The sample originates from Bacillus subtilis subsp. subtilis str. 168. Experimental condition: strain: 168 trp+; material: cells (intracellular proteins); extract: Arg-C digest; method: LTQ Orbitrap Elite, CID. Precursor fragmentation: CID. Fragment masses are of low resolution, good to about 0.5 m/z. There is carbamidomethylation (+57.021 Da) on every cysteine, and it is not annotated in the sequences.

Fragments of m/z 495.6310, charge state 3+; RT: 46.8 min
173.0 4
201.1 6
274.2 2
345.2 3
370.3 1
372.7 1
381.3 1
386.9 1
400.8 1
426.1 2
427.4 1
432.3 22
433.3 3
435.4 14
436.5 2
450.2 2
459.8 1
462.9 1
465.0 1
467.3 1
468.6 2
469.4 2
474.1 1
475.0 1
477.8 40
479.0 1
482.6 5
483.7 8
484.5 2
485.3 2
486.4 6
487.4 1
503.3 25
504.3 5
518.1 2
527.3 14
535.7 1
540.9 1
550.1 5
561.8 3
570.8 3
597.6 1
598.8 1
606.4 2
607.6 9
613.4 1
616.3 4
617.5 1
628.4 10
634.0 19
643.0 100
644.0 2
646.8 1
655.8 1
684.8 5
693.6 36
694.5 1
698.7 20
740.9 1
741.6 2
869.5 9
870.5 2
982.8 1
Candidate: VTADLIQKIASAVR, 99%
Monoisotopic mass: 1483.8722 Da; Error: -0.7 ppm; Backbone bonds with an ion: 10 of 13; From protein: 2-oxoglutarate dehydrogenase E1 component (odhA, P23129); Location: 67-80; Measured neutral mass: 1483.871 Da; Order taken from the database: L5-Q7, V13-R14
Peaks accounted for:
201.1	b2
274.2	y2
345.2	y3
432.3	y4
433.3	y4 isotope
435.4	b8^2
503.3	y5
504.3	y5 isotope
527.3	b10^2
550.1	y10^2
561.8	b11-H2O^2
570.8	b11^2
607.6	y11^2
616.3	y6
617.5	y6 isotope
634.0	y12-H2O^2
643.0	y12^2
693.6	y13^2
741.6	b7
869.5	b8
870.5	b8 isotope